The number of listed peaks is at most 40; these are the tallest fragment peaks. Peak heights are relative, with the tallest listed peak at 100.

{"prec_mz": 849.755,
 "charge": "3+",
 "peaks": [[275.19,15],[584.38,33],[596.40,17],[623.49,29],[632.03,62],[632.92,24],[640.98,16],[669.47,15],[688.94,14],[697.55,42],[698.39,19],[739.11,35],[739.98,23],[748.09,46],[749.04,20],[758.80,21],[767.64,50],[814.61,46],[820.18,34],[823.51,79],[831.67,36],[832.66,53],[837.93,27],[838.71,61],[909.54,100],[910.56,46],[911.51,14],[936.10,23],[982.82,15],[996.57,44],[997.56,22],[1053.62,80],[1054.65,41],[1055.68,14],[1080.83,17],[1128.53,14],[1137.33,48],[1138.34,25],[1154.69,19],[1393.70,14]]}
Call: QM(+15.99)D(+57.02)QQLQYTALTGSPNNPLVQK
Estimated confidence: 0.20
Alternatives: (+57.02)-QM(+15.99)DQQLQYTALTGSPNNPLVQK (0.10)
Positional isomers that this scan does not fully resolve.
Precursor neutral mass: 2546.243 Da
Interpreted peaks for the leading candidate: 275.19 y2, 584.38 y5, 909.54 y8, 996.57 y9, 1053.62 y10, 1154.69 y11, 640.98 b10 2+, 1393.70 b11, 697.55 b11 2+, 748.09 b12 2+, 820.18 b14 2+, 982.82 b17 2+, 1137.33 b20 2+, 739.11 b12-H2O 2+, 767.64 b13-H2O 2+, 910.56 y8 isotope, 997.56 y9 isotope, 1054.65 y10 isotope

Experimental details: Source organism: Saccharomyces cerevisiae. Snf2-GFP nanobody pull-downs; proteins stacked in NuPAGE gel, in-gel trypsin digestion. Sample details: material: Snf2-GFP affinity purification; extract: GFP nanobody pull-down, in-gel trypsin digest. The peptides result from digestion with trypsin. Note that the instrument was Orbitrap Fusion. Fragment m/z values are accurate only to about 0.5.